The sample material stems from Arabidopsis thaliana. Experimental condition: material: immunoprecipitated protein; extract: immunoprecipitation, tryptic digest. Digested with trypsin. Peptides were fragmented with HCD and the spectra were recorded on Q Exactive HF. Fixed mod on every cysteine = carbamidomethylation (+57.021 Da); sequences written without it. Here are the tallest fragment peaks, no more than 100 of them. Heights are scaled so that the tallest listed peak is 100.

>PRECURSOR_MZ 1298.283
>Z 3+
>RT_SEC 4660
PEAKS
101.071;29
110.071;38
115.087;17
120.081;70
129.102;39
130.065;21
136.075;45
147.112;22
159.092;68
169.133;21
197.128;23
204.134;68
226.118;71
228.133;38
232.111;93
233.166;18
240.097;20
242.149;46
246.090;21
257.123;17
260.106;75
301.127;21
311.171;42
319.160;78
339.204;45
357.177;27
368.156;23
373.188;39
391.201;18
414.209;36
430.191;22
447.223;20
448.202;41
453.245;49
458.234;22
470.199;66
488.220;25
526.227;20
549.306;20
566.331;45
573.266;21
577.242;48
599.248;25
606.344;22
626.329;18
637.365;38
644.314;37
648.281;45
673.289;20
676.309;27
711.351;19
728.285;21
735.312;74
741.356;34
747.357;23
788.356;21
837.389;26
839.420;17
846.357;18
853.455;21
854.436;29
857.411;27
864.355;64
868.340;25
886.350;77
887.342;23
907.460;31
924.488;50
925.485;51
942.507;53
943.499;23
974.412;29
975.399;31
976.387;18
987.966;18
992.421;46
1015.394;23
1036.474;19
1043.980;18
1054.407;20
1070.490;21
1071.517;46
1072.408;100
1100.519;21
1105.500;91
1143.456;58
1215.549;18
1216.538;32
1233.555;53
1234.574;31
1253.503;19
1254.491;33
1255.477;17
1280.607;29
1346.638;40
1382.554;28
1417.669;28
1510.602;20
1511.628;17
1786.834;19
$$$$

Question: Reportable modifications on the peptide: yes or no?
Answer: Yes (oxidation on M12 and deamidation on N32).

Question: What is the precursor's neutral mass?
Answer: Computed: 3891.827 Da. Method: (m/z − 1.00728) × 3.

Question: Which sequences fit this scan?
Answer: CVLDQGIERPSM(+15.99)GDVLWNLEFALQLQESAEEN(+0.98)GK
How sure: strong, 95%

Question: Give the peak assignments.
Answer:
mz,ion
101.07,imm(Q)
120.08,imm(F)
129.10,y1-H2O+
147.11,y1+
159.09,imm(W)
204.13,y2+
228.13,int NL
232.11,a2+
242.15,int LQ
260.11,b2+
301.13,int WN
319.16,y3+
357.18,int LDQ
368.16,y7++
373.19,b3+
414.21,int LWN
430.19,y4-H2O+
448.20,y4+
470.20,b4-H2O+
488.22,b4+
577.24,y5+
599.25,b5-NH3+
648.28,y6+
673.29,b6+
735.31,y7+
837.39,b15++
846.36,y8-H2O+
864.36,y8+
974.41,y9-H2O+
975.40,y9-NH3+
992.42,y9+
1043.98,b18++
1071.52,b9+
1100.52,b19++
1105.50,y10+
1215.55,y11-H2O+
1216.54,y11-NH3+
1233.56,y11+
1346.64,y12+
1417.67,y13+
1786.83,b16+

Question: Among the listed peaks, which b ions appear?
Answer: b2, b3, b4, b6, b9, b15, b16, b18 and b19.

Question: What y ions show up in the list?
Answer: y1, y2, y3, y4, y5, y6, y7, y8, y9, y10, y11, y12 and y13.

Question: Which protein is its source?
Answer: Receptor-like protein kinase FERONIA (FER, Q9SCZ4), residues 789 to 822; number of other genes with the same peptide: 4.

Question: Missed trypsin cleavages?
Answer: Missed sites: 0.